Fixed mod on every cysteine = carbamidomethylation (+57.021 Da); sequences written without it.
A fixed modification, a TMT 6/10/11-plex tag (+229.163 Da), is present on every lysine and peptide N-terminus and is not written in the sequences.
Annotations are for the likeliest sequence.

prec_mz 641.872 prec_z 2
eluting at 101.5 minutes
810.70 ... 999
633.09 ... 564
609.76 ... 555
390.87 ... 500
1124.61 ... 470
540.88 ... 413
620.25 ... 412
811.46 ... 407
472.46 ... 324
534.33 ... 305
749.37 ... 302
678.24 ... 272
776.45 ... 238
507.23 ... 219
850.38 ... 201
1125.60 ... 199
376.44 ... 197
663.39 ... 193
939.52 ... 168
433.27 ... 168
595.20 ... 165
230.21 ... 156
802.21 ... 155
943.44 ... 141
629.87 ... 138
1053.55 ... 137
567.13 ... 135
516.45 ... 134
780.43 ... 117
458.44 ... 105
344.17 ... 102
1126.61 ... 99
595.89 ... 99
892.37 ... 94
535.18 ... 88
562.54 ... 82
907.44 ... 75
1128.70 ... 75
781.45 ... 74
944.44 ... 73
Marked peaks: 376.44 y1, 534.33 y3, 663.39 y4, 776.45 y5, 939.52 y6, 344.17 b1, 507.23 b2, 620.25 b3, 749.37 b4, 907.44 b6, 633.09 precursor-H2O(2+), 535.18 y3 iso1
Possible peptides:
1. NYIEGTK (95%)
Modifications: only the fixed ones
Elemental formula: C52[13C]8H97N11[15N]2O17
Monoisotopic mass: 1281.7334 Da
Cleavages seen: 5 of 6
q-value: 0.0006
Precursor neutral mass: 1281.729 Da
Cleavage: one end was not made by the enzyme

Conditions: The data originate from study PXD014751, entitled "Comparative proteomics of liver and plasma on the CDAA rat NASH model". Taxon: Rattus norvegicus. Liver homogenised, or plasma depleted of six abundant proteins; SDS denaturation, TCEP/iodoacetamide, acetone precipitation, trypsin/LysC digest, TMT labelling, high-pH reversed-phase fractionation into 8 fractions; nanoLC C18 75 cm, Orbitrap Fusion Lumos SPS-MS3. Sample conditions: strain: Han Wistar (RjHan:WI); time: 12 weeks on diet; diet: CDAA and CSAA animals mixed in one TMT plex. Digestion of the proteins employed trypsin. Instrument: Orbitrap Fusion Lumos; fragmentation: CID. Fragments were measured at unit resolution, so match them within 0.5 m/z.